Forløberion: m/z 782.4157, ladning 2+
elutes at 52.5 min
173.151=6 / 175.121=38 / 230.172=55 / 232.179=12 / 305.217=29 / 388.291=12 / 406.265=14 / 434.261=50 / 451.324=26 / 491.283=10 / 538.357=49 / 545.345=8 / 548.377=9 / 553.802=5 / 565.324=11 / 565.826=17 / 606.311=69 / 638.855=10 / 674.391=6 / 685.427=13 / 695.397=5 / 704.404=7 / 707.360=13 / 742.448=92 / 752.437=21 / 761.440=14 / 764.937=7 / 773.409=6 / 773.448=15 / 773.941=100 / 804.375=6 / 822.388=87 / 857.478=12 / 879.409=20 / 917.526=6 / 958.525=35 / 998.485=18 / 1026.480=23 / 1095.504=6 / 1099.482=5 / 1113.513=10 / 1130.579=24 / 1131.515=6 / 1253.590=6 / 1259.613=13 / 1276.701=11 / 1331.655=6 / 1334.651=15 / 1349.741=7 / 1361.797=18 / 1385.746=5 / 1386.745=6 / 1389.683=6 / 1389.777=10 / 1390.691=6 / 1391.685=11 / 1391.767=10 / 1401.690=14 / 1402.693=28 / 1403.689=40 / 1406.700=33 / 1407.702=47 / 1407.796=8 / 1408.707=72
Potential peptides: {"[TMTpro]-EGDTDGFSK[TMTpro]": "99%"}
Mods: a TMTpro tag on the N-terminus and a TMTpro tag on K9
Molecular formula: C55[13C]14H108N12[15N]4O24
Precursor mass error: +6.1 ppm
Matched intensity: 45%
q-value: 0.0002
Source protein: Oligophrenin-1 (Ophn1, Q99J31)
Protein positions: 719-727
Protein's organism: Mus musculus
Stretches of unproven order: none
Marked peaks:
305.22 → cleaved tag
406.27 → a1
434.26 → b1
451.32 → y1
491.28 → b2
538.36 → y2
606.31 → b3
685.43 → y3
707.36 → b4
742.45 → y4
773.41 → precursor-H2O^2
804.38 → b5-H2O
822.39 → b5
857.48 → y5
879.41 → b6
958.53 → y6
998.49 → a7
1026.48 → b7
1095.50 → b8-H2O
1113.51 → b8
1130.58 → y8

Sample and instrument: The sample was prepared from Mus musculus. The study examines how protein solubility changes in mouse neocortex during aging, profiling the insoluble proteome (insolubilome) as a readout of proteostasis. Neocortex tissue fractions from mice of different ages were labelled with 18-plex TMT, pooled and fractionated, so every run contains all conditions. Sample conditions: run type: fraction series; material: neocortex; fraction: basic pH fraction 42. Digestion was done with trypsin. Setup: Orbitrap Exploris 480, HCD.